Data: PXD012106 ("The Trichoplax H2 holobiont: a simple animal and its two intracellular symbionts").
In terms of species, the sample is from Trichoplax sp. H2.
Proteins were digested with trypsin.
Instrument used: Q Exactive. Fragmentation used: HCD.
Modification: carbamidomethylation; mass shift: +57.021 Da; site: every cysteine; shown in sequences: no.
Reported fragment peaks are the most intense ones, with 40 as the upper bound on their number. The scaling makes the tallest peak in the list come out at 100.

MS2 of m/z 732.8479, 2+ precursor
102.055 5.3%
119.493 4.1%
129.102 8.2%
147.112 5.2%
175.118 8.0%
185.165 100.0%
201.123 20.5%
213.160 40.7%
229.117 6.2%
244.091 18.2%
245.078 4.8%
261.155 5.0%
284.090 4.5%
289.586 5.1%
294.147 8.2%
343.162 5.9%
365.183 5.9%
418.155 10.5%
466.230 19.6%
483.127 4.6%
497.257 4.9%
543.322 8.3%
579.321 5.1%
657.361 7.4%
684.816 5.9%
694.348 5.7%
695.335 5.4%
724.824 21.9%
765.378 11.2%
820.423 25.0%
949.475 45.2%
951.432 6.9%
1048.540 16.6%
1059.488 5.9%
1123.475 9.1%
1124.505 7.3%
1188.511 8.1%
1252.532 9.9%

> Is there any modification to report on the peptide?
Yes (oxidation on M13).

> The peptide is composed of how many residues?
Its length is 14 residues.

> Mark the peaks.
147.11 = y1 +K | 294.15 = y2 +M[Oxidation] | 365.18 = y3 +A | 466.23 = y4 +T | 579.32 = y5 +I | 694.35 = y6 +D | 765.38 = y7 +A | 951.43 = y9 +GE | 1123.48 = y11 +GD | 1252.53 = y12 +E | 213.16 = b2 +LV | 129.10 = y1-H2O | 1059.49 = y11-CH4SO | 185.17 = a2 | 201.12 = int(VE-CO) | 229.12 = int(VE) | 102.06 = imm. E

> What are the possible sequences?
LVEGDGEADITAM[Oxidation]K
Certainty: very strong, 99%

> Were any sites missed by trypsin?
None were missed.

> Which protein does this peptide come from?
Class II aldolase/adducin N-terminal domain-containing protein (TRIADDRAFT_64226, B3S6Q8, Trichoplax adhaerens), residues 108 to 121.